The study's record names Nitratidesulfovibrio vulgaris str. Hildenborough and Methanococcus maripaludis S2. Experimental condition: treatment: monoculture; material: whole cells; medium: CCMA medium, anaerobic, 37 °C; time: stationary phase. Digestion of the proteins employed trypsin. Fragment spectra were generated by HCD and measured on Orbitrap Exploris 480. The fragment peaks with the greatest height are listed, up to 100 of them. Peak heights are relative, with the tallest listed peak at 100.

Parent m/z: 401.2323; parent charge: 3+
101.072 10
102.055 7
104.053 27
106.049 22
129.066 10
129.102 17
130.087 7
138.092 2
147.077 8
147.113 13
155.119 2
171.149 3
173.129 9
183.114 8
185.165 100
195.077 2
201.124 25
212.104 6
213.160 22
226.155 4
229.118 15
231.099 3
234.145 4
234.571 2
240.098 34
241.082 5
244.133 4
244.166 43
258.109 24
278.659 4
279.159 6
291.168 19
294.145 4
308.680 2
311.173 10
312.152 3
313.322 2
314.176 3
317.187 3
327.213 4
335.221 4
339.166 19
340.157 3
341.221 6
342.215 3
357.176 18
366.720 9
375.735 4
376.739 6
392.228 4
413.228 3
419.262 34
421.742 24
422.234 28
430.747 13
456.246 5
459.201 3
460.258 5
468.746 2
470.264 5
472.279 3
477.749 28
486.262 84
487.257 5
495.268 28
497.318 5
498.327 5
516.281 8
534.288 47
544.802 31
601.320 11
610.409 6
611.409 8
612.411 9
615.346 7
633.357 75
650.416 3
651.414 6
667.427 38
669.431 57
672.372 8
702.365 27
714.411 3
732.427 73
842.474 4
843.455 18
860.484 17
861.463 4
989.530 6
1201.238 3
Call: LVEQVVDKGSK
Estimated probability: 99%
PTMs: none | Chemical formula: C52H92N14O18 | Calculated monoisotopic mass: 1200.6714 Da | Mass error: +3.0 ppm | Share of listed intensity explained: 65% | Backbone bonds with an ion: 10 of 10 | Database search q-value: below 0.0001 | Source protein: CDC48 cell division cycle protein family member (MMP0176, Q6M0U2) | Protein positions: 115-125 | Taxon: Methanococcus maripaludis | Observed mass: 1200.675 Da | Residues the ladder does not order: none
Identified fragments:
  185.165 a2
  486.262 y9-H2O 2+
  633.357 y6
  732.427 y7
  534.288 y5
  240.098 int. EQ-H2O
  419.262 y4
  544.802 y10 2+
  422.234 y8-NH3 2+
  495.268 y9 2+
  201.124 int. VE-CO
  421.742 y8-H2O 2+
  258.109 int. EQ
  213.160 b2
  339.166 int. VEQ-H2O
  291.168 y3
  357.176 int. VEQ
  843.455 y8-NH3
  860.484 y8
  129.102 y1-H2O
  229.118 int. VE
  430.747 y8 2+
  147.113 y1
  101.072 imm Q
  366.720 y7 2+
  516.281 y5-H2O
  102.055 imm E
  615.346 y6-H2O
  130.087 y1-NH3
  989.530 y9
  456.246 int. VEQV
  470.264 b4
  234.145 y2
  842.474 y8-H2O
  317.187 y6 2+
  714.411 y7-H2O
Likely co-fragmented peptide: MGIRPPK/2 at m/z 399.74, with y2 244.166, y3 341.221, y4 497.318, y5 610.409, y6 667.427